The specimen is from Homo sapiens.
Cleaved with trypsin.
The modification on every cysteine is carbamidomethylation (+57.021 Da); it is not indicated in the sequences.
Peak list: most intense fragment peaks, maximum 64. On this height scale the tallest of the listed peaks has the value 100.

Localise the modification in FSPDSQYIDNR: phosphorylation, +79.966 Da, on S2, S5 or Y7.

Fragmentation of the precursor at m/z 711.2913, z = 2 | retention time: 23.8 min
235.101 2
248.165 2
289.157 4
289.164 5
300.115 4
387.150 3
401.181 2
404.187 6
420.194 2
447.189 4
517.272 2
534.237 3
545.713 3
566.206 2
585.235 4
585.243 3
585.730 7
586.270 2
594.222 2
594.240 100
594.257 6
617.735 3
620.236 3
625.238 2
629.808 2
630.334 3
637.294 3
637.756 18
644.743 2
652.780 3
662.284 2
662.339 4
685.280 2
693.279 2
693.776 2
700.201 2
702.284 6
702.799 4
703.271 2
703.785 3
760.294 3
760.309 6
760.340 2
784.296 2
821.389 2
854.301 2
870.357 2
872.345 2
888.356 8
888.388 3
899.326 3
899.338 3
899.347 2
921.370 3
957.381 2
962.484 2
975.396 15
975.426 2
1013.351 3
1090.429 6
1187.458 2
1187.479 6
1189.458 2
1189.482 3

The position is Y7, as in FSPDSQY[Phospho]IDNR. The evidence from b6 at 662.284, y5 at 760.309 and y6 at 888.356 fits Y7 and not S5. ion(s): y9^2 at 594.240, y6 at 888.356 and y7 at 975.396 | fits: Y7 | does not fit: S2.

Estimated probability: 99%
Ion assignments:
mz,ion
289.16,y2
387.15,int. SPDS
404.19,y3
447.19,b4
517.27,y4
545.71,y8^2
585.24,y9-H2O^2
585.73,y9-NH3^2
594.24,y9^2
637.76,y10^2
662.28,b6
702.28,precursor-H2O^2
760.31,y5
784.30,int. PDSQY[Phospho]I
870.36,y6-H2O
888.36,y6
957.38,y7-H2O
975.40,y7
1090.43,y8
1187.48,y9